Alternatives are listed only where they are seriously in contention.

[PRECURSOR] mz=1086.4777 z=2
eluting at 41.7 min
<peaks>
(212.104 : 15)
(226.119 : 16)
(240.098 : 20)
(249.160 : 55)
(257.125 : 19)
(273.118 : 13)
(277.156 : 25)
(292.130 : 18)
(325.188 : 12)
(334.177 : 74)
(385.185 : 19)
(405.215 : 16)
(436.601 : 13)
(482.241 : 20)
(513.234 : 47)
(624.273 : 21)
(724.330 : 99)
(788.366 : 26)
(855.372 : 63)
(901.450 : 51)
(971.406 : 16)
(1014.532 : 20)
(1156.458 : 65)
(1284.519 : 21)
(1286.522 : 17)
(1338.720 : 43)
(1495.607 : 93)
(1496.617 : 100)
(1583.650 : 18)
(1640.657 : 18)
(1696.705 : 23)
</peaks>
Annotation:
212.104: internal PN
249.160: a2
257.125: internal GAAG
277.156: b2
292.130: internal YGA
334.177: b3
405.215: b4
513.234: y4
724.330: y6
855.372: y7
1156.458: y10
1284.519: y12
1495.607: y14
1496.617: y14 13C
1696.705: y17
Rank 1: LYGAAGGSPNGAGEDMPNHDEL [90%]
Mods: none
Calculated mass: 2170.9226 Da
Share of listed intensity explained: 68%
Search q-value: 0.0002
From protein: Luminal-binding protein 2 (bip2, Q8T869)
Position in protein: 637-658
Species: Dictyostelium discoideum

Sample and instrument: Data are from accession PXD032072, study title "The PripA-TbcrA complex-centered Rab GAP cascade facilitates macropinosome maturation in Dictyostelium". In terms of species, the sample is from Dictyostelium discoideum. The study identifies the PripA-TbcrA complex acting as a Rab GAP cascade during macropinosome maturation in Dictyostelium. Proteins bound to PripA-GFP were pulled down with anti-GFP beads, separated by SDS-PAGE, and each lane was cut into three slices for LC-MS/MS. Protease used: trypsin. Mass spectrometer: Q Exactive. Fragmentation method: HCD.